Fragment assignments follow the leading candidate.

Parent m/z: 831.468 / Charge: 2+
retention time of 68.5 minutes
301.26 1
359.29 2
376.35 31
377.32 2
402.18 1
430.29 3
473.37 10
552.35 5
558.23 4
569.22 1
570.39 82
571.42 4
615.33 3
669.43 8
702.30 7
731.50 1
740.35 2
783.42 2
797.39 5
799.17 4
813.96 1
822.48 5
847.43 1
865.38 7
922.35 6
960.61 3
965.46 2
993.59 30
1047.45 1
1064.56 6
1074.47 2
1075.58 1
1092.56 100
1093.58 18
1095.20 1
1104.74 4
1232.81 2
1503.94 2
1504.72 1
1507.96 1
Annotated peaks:
- y1, 376.35
- y2, 473.37
- y3, 570.39
- y4, 669.43
- y6, 797.39
- y7, 960.61
- y9, 1104.74
- b2, 430.29
- b3, 558.23
- b4, 615.33
- b5, 702.30
- b6, 865.38
- b7, 922.35
- b8, 993.59
- b9, 1092.56
- y3-18, 552.35
- b6-18, 847.43
- a8, 965.46
- a9, 1064.56
- precursor-18^2+, 822.48
- y1 isotope, 377.32
- y3 isotope, 571.42
- b9 isotope, 1093.58
Possible peptides:
#1 [+229.1629]-AEQGSYGAVPPK[+229.1629]	99%
Elemental formula: C69[13C]8H122N16[15N]2O22
Calculated mass: 1660.9190 Da
Explained intensity: 93%
Bond coverage: 10 of 11
Organism: Paratrimastix pyriformis
Precursor neutral mass: 1660.921 Da
Residues whose order the peaks leave open: A1-E2

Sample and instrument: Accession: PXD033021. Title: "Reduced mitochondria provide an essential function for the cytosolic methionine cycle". The sample comes from Paratrimastix pyriformis. Sample conditions: material: cells; tmt channels: differential centrifugation subcellular fractions (LOPIT). The protein sample was treated with trypsin for digestion. Acquisition details: instrument Orbitrap Fusion, fragmentation CID. Fragment tolerance: 0.5 m/z.